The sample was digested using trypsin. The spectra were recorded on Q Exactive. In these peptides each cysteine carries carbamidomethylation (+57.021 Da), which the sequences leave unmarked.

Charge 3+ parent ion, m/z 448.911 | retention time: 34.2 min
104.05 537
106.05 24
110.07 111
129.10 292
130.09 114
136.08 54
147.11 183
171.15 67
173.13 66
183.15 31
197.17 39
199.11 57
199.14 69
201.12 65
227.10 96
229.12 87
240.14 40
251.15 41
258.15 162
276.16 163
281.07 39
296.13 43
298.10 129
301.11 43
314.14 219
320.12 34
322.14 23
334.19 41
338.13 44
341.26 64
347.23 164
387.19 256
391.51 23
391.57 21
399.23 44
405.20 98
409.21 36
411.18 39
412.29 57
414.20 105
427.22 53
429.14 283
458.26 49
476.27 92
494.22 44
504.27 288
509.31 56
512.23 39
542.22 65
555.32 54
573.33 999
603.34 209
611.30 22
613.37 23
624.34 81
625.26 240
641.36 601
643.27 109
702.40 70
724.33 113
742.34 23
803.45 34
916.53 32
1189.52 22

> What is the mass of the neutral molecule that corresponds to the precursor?
The calculation (m/z − 1.00728) × 3 returns 1343.711 Da.

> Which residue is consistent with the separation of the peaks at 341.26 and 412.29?
The peaks are 71.03 apart, matching alanine (A) with residue mass 71.04.

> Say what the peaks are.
[(147.11, "y1"), (347.23, "y3"), (476.27, "y4"), (573.33, "y5"), (341.26, "b3"), (412.29, "b4"), (641.36, "b6"), (129.10, "y1-H2O"), (130.09, "y1-NH3"), (458.26, "y4-H2O"), (555.32, "y5-H2O"), (509.31, "b5-NH3"), (624.34, "b6-NH3"), (613.37, "a6"), (173.13, "int SL-CO"), (199.11, "int PE-CO"), (201.12, "int SL"), (227.10, "int PE"), (296.13, "int PES-H2O"), (301.11, "int AND"), (314.14, "int PES"), (414.20, "int LAND"), (427.22, "int PESL"), (104.05, "Imm-M")]

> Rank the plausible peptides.
KVLANDMPESLK
Chance of being right: 0.99
Probable second peptide in the scan: MCHITVVVEEK/3 at m/z 448.89, with y2 276.16, y3 405.20, b3 429.14, y4 504.27, b4 542.22, y5 603.34, b5 643.27, y6 702.40, b6 742.34, y7 803.45